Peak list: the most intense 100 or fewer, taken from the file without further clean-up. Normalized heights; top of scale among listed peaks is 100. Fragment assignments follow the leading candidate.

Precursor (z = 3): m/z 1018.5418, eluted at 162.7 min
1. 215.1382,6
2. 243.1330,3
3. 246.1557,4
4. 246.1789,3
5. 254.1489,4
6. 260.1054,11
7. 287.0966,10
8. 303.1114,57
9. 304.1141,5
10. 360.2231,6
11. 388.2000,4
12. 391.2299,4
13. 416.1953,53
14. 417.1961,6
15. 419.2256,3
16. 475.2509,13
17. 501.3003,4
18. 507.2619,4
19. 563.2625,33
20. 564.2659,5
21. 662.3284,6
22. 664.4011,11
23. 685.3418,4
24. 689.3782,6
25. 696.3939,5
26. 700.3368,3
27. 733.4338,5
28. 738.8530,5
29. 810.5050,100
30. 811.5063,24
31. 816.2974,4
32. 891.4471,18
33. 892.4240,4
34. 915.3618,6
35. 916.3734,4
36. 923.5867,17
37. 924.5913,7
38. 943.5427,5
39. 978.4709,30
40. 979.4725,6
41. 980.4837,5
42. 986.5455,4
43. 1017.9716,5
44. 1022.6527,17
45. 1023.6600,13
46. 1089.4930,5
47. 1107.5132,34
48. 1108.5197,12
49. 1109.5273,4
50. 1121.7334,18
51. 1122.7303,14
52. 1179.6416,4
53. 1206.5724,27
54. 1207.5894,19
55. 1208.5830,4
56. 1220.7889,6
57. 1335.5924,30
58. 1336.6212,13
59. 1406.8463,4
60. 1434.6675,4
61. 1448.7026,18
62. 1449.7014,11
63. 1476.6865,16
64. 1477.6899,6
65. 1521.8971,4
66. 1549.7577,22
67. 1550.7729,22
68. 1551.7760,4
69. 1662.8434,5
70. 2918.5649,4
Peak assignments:
246.1789,y2
360.2231,y3
475.2509,y4
689.3782,y6
891.4471,y8
978.4709,y9
1107.5132,y10
1206.5724,y11
1448.7026,y13
1549.7577,y14
1662.8434,y15
303.1114,b2
416.1953,b3
563.2625,b4
662.3284,b5
696.3939,b12(2+)
1089.4930,y10-18
986.5455,b8-18
388.2000,a3
215.1382,TL internal
243.1330,LE internal
304.1141,ESS internal
417.1961,SDTI internal
564.2659,b4+i
979.4725,y9+i
980.4837,y9+2i
1108.5197,y10+i
1109.5273,y10+2i
1449.7014,y13+i
1550.7729,y14+i
1551.7760,y14+2i
Candidate: (carb)-MQIFVKTLTGKTITLEVESSDTIDNVK
P(correct): 90%
Next best: none found
Elemental formula: C133H225N33O46S
Share of listed intensity explained: 51%
Bonds covered: 15 of 26
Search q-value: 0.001
Residues whose order the peaks leave open: M1-Q2, K6-T12, L15-E16, S20-D21, T22-I23, V26-K27

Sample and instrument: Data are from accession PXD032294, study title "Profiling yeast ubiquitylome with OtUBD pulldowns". The biological material was derived from Saccharomyces cerevisiae. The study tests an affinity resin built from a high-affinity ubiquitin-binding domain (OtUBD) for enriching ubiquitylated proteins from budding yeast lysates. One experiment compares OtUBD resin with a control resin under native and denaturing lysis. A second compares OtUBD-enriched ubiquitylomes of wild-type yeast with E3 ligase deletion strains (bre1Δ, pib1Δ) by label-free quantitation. The protease used was trypsin. Spectra were acquired on Q Exactive.